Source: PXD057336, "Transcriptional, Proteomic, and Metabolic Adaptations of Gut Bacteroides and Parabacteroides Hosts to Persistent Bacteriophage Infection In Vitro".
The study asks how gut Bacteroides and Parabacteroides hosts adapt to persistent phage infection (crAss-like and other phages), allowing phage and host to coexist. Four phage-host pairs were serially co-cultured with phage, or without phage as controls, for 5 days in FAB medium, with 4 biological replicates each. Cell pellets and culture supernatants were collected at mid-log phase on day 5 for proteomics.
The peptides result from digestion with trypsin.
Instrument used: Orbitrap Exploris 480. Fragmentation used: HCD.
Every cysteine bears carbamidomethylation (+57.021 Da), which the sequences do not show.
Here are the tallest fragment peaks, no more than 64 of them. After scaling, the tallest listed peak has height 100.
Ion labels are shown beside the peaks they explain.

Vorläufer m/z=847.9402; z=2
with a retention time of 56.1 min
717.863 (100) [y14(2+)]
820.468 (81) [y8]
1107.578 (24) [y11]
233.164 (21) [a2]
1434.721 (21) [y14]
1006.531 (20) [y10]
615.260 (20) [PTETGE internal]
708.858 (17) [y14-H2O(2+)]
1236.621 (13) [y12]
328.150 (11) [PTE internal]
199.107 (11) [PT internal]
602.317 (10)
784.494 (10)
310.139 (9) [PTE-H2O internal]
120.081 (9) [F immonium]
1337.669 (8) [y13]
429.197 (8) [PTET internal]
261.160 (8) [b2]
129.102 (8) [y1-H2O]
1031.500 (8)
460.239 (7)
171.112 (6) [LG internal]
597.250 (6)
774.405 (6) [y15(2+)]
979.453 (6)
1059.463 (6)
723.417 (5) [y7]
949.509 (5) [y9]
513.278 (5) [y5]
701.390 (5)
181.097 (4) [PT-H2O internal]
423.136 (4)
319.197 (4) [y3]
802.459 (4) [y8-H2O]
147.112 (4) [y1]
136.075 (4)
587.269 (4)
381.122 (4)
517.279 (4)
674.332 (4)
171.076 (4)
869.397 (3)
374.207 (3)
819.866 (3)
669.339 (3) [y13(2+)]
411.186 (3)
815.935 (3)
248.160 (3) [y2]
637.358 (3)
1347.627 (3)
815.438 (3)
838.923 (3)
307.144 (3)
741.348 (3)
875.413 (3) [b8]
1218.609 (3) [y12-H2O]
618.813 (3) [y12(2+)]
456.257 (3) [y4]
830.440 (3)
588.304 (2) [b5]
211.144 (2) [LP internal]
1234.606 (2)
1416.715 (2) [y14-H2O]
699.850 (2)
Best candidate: FLPTETGEPPLGHATK, 0.99
PTMs: none; Molecular formula: C77H119N19O24; Monoisotopic mass: 1693.8675 Da